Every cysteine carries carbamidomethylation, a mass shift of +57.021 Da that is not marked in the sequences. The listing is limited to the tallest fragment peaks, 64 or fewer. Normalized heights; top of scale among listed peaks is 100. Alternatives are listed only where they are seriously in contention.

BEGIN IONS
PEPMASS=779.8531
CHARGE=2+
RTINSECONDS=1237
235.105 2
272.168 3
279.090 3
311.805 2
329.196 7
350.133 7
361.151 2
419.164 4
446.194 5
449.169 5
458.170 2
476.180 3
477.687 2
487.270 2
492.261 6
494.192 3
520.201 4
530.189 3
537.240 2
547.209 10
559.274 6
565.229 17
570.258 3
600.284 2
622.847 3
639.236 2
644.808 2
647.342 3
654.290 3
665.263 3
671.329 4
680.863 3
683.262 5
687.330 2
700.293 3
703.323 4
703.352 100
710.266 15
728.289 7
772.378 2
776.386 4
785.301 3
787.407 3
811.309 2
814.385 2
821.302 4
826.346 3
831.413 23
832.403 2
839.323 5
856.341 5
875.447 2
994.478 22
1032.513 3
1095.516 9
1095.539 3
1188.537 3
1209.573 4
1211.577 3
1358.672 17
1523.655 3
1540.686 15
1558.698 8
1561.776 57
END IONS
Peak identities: y2 +PR 272.17; y3 +G 329.20; y4 +Y 492.26; y6 +PN 703.35; y7 +Q 831.41; y8 +Y 994.48; y9 +T 1095.52; y10 +N 1209.57; b2 +AY 235.11; b3 +D 350.13; b5 +NT 565.23; b6 +Y 728.29; b7 +Q 856.34; y7-NH3 814.39; y11-NH3++ 654.29; b5-H2O 547.21; b6-H2O 710.27; b7-NH3 839.32; a6 700.29; precursor 1558.70; int(YDNT) 494.19
Proposed sequence: AYDNTYQPNYGPR
Probability: 99%
Modified residues: none | Formula: C69H95N19O23 | Theoretical neutral mass: 1557.6848 Da | Mass error: +4.4 ppm | Backbone bonds with an ion: 9 of 12 | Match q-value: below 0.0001 | Taxon: Brucella abortus | Precursor neutral mass: 1557.692 Da | Residues the ladder does not order: A1-Y2, P8-N9, P12-R13

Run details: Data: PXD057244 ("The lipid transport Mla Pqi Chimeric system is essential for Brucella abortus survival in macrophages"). In terms of species, the sample is from Brucella abortus. Recorded for this sample: material: cell lysate; extract: Strep-tag affinity pull-down of MpcA (MagStrep XT beads). The sample was digested using trypsin. MS/MS acquired on timsTOF Pro.